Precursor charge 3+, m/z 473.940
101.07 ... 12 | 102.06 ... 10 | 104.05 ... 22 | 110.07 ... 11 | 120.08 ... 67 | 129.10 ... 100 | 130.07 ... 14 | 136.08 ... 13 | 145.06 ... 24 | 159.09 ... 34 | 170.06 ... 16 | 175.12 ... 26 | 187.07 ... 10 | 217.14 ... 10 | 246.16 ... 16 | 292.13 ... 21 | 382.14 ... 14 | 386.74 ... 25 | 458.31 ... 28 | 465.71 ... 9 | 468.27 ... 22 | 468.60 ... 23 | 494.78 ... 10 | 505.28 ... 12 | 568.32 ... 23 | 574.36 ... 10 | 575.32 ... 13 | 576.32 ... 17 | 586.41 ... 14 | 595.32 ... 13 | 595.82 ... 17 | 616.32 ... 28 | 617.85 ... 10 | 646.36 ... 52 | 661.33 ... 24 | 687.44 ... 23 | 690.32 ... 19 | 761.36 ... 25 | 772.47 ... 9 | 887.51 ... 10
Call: KGVFTDGEKAVLR (prob. 0.99)
Elemental formula: C63H106N18O19
Backbone bonds with an ion: 9 of 12
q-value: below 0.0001
Protein: CRISPR system Cmr subunit Cmr4 (DEACI_0430, A0A8S0VYA5)
Peak annotations:
ion	m/z
immonium F	120.08
y12++	646.36
y4	458.31
y1	175.12
y7++	386.74
y10++	568.32
parent-NH3+++ M+1	468.60
parent-NH3+++	468.27
y5	586.41
y11++	617.85
y9++	494.78
y8	887.51
immonium E	102.06
y7	772.47

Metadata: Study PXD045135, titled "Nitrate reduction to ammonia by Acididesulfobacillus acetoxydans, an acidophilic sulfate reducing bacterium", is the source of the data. Taxon: Acididesulfobacillus acetoxydans. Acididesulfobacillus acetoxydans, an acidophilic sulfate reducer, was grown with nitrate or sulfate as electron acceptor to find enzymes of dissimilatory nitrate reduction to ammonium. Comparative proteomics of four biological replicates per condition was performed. Digestion protease: trypsin. Tandem mass spectra were obtained on Orbitrap Exploris 480 by means of HCD fragmentation.